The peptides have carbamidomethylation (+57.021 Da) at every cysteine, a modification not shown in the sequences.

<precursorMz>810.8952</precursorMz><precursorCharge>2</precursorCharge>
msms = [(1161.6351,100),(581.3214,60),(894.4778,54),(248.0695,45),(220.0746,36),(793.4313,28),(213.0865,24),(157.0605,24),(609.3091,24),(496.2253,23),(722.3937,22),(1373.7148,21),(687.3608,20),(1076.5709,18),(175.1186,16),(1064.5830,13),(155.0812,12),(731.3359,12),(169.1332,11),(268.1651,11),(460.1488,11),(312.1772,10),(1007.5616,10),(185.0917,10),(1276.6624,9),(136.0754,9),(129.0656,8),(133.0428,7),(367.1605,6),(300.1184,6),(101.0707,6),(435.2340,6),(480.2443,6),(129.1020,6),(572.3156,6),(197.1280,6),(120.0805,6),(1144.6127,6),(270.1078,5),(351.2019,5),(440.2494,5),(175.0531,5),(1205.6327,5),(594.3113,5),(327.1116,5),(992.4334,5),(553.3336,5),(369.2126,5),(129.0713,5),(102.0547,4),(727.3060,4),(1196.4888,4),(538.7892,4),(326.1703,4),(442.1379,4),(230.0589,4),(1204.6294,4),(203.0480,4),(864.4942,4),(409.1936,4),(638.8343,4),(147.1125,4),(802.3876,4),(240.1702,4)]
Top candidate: CSPDPGLTALLSD[Dehydrated]HR - 85% or CSPDPGLTALLS[Dehydrated]DHR - 5%
Localization is not certain.
Modified residues: dehydration on D13; Calculated monoisotopic mass: 1619.7726 Da; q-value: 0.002; Taxon: Mus musculus; Observed mass: 1619.776 Da; Stretches of unproven order: C1-S2
Ion assignments (best match): 175.1186 (y1) | 312.1772 (y2) | 409.1936 (y3) | 496.2253 (y4) | 609.3091 (y5) | 722.3937 (y6) | 793.4313 (y7) | 894.4778 (y8) | 1007.5616 (y9) | 1064.5830 (y10) | 1161.6351 (y11) | 581.3214 (y11^2) | 1276.6624 (y12) | 638.8343 (y12^2) | 1373.7148 (y13) | 687.3608 (y13^2) | 248.0695 (b2) | 460.1488 (b4) | 727.3060 (b7) | 1144.6127 (y11-17) | 572.3156 (y11-18^2) | 230.0589 (b2-18) | 327.1116 (b3-18) | 442.1379 (b4-18) | 133.0428 (a1) | 220.0746 (a2) | 155.0812 (internal-PG) | 185.0917 (internal-SP) | 213.0865 (internal-PD) | 268.1651 (internal-PGL) | 270.1078 (internal-DPG) | 300.1184 (internal-SPD) | 367.1605 (internal-PDPG) | 369.2126 (internal-PGLT) | 440.2494 (internal-PGLTA) | 480.2443 (internal-PDPGL) | 553.3336 (internal-PGLTAL)

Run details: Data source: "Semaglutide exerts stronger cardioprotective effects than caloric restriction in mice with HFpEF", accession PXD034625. This one is from Mus musculus. The peptides come from proteins digested with trypsin. For these spectra the fragmentation method was HCD.